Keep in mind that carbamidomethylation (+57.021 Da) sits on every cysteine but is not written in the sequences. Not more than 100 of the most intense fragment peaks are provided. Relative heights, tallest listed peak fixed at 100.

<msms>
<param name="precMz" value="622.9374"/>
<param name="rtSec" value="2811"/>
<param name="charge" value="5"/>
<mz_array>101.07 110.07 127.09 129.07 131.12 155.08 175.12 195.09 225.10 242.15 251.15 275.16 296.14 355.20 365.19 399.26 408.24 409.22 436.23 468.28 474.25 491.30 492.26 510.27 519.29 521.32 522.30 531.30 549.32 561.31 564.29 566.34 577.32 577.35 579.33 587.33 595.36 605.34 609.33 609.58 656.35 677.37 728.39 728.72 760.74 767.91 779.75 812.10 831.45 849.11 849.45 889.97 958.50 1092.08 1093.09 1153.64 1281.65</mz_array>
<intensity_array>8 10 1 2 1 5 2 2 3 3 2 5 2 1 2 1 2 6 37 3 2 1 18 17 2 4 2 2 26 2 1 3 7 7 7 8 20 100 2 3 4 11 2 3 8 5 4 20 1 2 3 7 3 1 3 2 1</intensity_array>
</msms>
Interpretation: HGGLALQPGPPGLHPFPFHPSLGPLERER
Reliability: 0.90
PTMs: none | Molecular formula: C144H216N42O36 | Calculated mass: 3109.6362 Da | Matched intensity: 44% | Bond coverage: 13 of 28 | From protein: Atrophin-1 (ATN1, P54259) | Observed mass: 3109.651 Da | Order not fixed by the main ion series: H1-G2, G3-L4, P11-L13, P15-F16, P17-H19, P20-E28
Fragment assignments:
| m/z | ion |
|---|---|
| 175.12 | y1 +R |
| 1153.64 | y10 |
| 577.32 | y10^2+ |
| 767.91 | y13^2+ +PFH |
| 889.97 | y15^2+ +PF |
| 958.50 | y16^2+ +H |
| 1092.08 | y19^2+ +PGL |
| 728.39 | y19^3+ |
| 760.74 | y20^3+ +P |
| 779.75 | y21^3+ +G |
| 812.10 | y22^3+ +P |
| 195.09 | b2 +HG |
| 365.19 | b4 +GL |
| 436.23 | b5 +A |
| 549.32 | b6 +L |
| 275.16 | b6^2+ |
| 677.37 | b7 +Q |
| 831.45 | b9 +PG |
| 531.30 | b6-H2O |
| 408.24 | a5 |
| 521.32 | a6 |
| 242.15 | int(GLA) |
| 355.20 | int(PSLG) |
| 519.29 | int(PGPPGL) |
| 101.07 | immonium Q |
| 110.07 | immonium H |
| 728.72 | y19^3+ isotope |

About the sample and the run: Species of origin: Homo sapiens. Sample conditions: strain: U2OS; material: cells; extract: SUMO-modified peptides enriched; method: Q Exactive HF, fractionated; fraction: fraction 6. Cleavage enzyme: trypsin. The method of fragmentation was HCD.